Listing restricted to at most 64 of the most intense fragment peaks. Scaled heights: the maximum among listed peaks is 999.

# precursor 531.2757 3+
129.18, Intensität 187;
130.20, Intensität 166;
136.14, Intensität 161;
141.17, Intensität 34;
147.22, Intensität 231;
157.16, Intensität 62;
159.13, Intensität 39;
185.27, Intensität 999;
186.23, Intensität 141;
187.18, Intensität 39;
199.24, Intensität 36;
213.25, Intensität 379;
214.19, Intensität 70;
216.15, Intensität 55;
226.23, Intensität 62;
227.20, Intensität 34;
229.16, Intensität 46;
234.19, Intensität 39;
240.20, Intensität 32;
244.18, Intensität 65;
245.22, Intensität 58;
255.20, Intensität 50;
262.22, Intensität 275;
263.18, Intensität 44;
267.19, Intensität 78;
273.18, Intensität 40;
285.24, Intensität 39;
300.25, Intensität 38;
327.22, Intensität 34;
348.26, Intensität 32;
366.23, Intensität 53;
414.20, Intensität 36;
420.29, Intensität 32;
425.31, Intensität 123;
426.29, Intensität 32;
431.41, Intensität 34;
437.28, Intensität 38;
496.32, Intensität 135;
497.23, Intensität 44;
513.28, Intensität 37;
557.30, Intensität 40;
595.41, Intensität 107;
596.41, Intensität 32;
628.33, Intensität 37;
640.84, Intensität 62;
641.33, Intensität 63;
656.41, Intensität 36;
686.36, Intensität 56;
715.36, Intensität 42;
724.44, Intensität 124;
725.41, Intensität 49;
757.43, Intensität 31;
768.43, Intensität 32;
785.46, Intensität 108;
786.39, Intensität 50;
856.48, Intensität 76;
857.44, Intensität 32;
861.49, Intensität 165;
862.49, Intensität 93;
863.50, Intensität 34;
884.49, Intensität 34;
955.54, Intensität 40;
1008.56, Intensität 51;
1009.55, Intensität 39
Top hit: VLVGTNFHEVAYDK, confident, 99%
Modifications: none
Mass error: +0.7 ppm
Share of listed intensity explained: 61%
Backbone bonds with an ion: 10 of 13
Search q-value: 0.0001
Neutral mass: 1590.805 Da
Stretches of unproven order: V1-L2, G4-N6
Assignments: 129.18 = y(1)-H2O, 136.14 = imm Y, 147.22 = y(1), 185.27 = a(2), 213.25 = b(2), 244.18 = y(2)-H2O, 262.22 = y(2), 425.31 = y(3), 426.29 = y(3) isotope, 431.41 = y(7)(2+), 496.32 = y(4), 497.23 = y(4) isotope, 595.41 = y(5), 596.41 = y(5) isotope, 640.84 = y(11)(2+), 724.44 = y(6), 725.41 = y(6) isotope, 861.49 = y(7), 862.49 = y(7) isotope, 1008.56 = y(8), 1009.55 = y(8) isotope

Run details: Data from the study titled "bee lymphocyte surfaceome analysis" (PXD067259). In terms of species, the sample is from Apis mellifera. Conditions of this sample: material: hemocytes; extract: cell-surface tryptic shaving peptides. Cleavage enzyme: trypsin. Acquisition details: instrument Orbitrap Exploris 240, fragmentation HCD. MS2 resolution: low (0.5 m/z tolerance).